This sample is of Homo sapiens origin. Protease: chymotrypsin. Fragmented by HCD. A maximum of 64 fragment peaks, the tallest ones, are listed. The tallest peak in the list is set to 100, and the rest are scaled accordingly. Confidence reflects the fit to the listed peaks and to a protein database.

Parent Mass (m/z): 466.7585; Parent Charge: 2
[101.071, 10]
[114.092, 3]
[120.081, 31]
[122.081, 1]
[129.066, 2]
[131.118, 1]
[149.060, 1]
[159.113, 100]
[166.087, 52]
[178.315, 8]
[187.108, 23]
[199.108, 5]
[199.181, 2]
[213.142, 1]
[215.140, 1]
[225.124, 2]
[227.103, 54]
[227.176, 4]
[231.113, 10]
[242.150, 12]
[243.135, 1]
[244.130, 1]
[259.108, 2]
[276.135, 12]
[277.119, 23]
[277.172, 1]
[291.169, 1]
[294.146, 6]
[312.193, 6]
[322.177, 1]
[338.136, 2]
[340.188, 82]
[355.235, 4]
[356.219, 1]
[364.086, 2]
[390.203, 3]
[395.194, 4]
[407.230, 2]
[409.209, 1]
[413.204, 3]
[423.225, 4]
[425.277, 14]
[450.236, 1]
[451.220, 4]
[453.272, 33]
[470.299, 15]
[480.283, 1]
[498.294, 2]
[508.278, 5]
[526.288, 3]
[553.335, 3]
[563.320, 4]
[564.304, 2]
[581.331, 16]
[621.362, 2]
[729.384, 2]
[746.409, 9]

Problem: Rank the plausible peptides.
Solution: {"SVPEILQF": "confident, 99%"}

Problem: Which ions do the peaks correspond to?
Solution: 166.087 [y1 +F]; 294.146 [y2 +Q]; 407.230 [y3 +L]; 746.409 [y6 +PEI]; 187.108 [b2 +SV]; 413.204 [b4 +PE]; 526.288 [b5 +I]; 276.135 [y2-H2O]; 277.119 [y2-NH3]; 390.203 [y3-NH3]; 729.384 [y6-NH3]; 395.194 [b4-H2O]; 508.278 [b5-H2O]; 621.362 [b6-H2O]; 159.113 [a2]; 498.294 [a5]; 199.108 [int. PE-CO]; 199.181 [int. IL-CO]; 215.140 [int. EI-CO]; 225.124 [int. EI-H2O]; 227.103 [int. PE]; 227.176 [int. IL]; 242.150 [int. LQ]; 243.135 [int. EI]; 322.177 [int. PEI-H2O]; 340.188 [int. PEI]; 355.235 [int. ILQ]; 356.219 [int. EIL]; 453.272 [int. PEIL]; 581.331 [int. PEILQ]; 101.071 [immonium Q]; 120.081 [immonium F]

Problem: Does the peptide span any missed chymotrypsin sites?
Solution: The sequence shows 1: after L6.

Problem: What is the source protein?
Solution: Lysosomal alpha-glucosidase (GAA, P10253), residues 627 to 634.

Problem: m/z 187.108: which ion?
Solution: That peak, m/z 187.108, is b2: the first 2 residues (SV), charge 1+.